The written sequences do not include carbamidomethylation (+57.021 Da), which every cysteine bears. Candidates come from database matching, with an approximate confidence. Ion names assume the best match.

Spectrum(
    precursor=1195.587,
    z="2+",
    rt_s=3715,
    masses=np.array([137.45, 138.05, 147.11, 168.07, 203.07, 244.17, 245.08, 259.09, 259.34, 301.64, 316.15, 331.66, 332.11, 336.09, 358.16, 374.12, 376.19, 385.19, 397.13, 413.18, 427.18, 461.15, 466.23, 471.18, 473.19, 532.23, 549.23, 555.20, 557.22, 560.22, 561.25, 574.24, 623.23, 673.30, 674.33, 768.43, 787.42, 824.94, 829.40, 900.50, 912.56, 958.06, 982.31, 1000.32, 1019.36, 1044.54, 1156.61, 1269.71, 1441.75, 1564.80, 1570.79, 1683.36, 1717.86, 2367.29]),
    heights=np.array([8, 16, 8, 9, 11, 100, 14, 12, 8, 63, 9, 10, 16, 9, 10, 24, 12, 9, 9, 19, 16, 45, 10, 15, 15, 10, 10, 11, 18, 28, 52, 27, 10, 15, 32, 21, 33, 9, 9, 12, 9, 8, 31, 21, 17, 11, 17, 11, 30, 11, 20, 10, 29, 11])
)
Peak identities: 147.11 (y1), 203.07 (int SD), 244.17 (y2), 245.08 (int DE), 259.09 (int EE), 316.15 (b3), 332.11 (int SDE), 358.16 (int EEV), 374.12 (int DEE), 376.19 (int EVF), 427.18 (b4-18), 461.15 (int SDEE), 473.19 (int DEEV), 561.25 (y5), 574.24 (b5), 673.30 (b6), 674.33 (y6), 787.42 (y7), 900.50 (y8), 1156.61 (y10), 1269.71 (y11), 1441.75 (y13), 1570.79 (y14), 1717.86 (y15)
Interpretation: ISDEEVFEGDIQQLLISDDPK [high]
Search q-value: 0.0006

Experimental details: The sample was prepared from Xenopus laevis. The study characterises the protein composition of calvaria (frontoparietal) bone from metamorphic Xenopus laevis tadpoles, to compare variation between sister proteins produced by gene duplication. Bone matrix proteins were extracted sequentially with guanidine (E1) and then EDTA (E2) and analysed by shotgun proteomics. For digestion, trypsin was used. Instrument: Q Exactive HF-X (fragmentation by HCD).